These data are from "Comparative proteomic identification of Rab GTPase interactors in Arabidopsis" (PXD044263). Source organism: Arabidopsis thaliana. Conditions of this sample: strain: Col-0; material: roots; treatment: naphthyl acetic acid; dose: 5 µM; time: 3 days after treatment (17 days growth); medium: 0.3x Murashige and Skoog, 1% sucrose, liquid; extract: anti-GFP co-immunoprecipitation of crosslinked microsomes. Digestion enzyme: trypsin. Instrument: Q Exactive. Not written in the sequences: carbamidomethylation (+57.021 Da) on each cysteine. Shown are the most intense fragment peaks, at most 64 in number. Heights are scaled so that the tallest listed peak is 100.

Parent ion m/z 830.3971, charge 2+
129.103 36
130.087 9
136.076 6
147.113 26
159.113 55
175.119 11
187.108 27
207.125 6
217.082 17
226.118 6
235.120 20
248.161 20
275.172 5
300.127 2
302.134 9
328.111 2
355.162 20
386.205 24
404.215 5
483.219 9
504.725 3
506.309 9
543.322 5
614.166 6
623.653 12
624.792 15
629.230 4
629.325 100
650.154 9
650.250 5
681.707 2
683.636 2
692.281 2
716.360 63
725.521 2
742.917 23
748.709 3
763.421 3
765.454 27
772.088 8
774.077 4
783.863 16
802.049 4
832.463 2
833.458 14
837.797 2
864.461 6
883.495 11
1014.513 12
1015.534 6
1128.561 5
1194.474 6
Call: SVDTENGQLSPQEQK
Confidence: very strong
Next best: none found
PTMs: none; Formula: C67H110N20O29; Theoretical neutral mass: 1658.7748 Da; Mass error: +2.9 ppm; Explained intensity: 61%; Cleavages seen: 9 of 14; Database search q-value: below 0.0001
Peak labels: y(1)-H2O+ (129.103); y(1)-NH3+ (130.087); y(1)+ (147.113); a(2)+ (159.113); b(2)+ (187.108); internal DT (217.082); internal PQ (226.118); y(2)+ (275.172); b(3)+ (302.134); internal PQE (355.162); y(3)-H2O+ (386.205); y(3)+ (404.215); internal PQEQ (483.219); b(6)-NH3+ (629.230); y(5)+ (629.325); y(6)+ (716.360); y(9)+ (1014.513); y(10)+ (1128.561)